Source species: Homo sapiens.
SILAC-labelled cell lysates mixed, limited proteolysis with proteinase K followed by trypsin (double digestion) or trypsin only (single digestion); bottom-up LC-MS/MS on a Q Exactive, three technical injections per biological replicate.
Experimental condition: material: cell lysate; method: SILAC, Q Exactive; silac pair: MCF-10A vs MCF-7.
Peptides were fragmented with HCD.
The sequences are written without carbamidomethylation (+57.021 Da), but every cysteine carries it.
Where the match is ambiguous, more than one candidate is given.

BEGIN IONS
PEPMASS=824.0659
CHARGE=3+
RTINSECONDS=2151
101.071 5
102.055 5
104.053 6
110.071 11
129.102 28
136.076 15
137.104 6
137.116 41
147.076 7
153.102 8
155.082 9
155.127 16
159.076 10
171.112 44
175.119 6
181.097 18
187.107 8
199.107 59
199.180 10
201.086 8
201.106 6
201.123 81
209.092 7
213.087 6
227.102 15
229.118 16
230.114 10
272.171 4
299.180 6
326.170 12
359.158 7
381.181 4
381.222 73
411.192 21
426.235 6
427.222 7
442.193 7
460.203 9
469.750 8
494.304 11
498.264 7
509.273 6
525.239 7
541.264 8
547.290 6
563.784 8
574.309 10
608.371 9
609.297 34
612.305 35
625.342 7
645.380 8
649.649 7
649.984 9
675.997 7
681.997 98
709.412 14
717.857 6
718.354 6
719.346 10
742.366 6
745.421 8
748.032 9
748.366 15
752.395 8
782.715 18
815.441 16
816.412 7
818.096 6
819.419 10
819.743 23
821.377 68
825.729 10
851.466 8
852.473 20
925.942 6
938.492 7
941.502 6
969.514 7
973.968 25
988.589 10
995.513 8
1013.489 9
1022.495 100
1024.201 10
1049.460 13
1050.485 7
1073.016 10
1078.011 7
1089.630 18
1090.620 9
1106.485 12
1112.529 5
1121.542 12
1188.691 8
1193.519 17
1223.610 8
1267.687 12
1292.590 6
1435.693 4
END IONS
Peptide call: DLPTPPGEKKDVSGPMPDSYSPR (99%)
Modifications: none
Chemical formula: C107H168N28O37S
Monoisotopic mass: 2469.1846 Da
Matched intensity: 35%
From protein: Valine--tRNA ligase (VARS1, P26640)
Location: 281-303
Organism: Homo sapiens
Precursor neutral mass: 2469.176 Da
Order taken from the database: D1-L2, P6-D11, P15-M16, P17-D18, S19-S21
Annotation: 175.119 y1+ +R, 272.171 y2+ +P, 609.297 y5+ +SYS, 821.377 y7+ +PD, 411.192 y7++, 1049.460 y9+ +PM, 525.239 y9++, 1106.485 y10+ +G, 1193.519 y11+ +S, 1292.590 y12+ +V, 973.968 y18++, 1022.495 y19++ +P, 1073.016 y20++ +T, 1121.542 y21++ +P, 748.032 y21+++, 229.118 b2+ +DL, 326.170 b3+ +P, 427.222 b4+ +T, 1013.489 y19-H2O++, 1112.529 y21-H2O++, 816.412 b16-H2O++, 201.123 a2+, 359.158 internal-DVSG, 509.273 internal-PPGEK, 102.055 E immonium, 104.053 M immonium, 136.076 Y immonium, 748.366 y21+++ isotope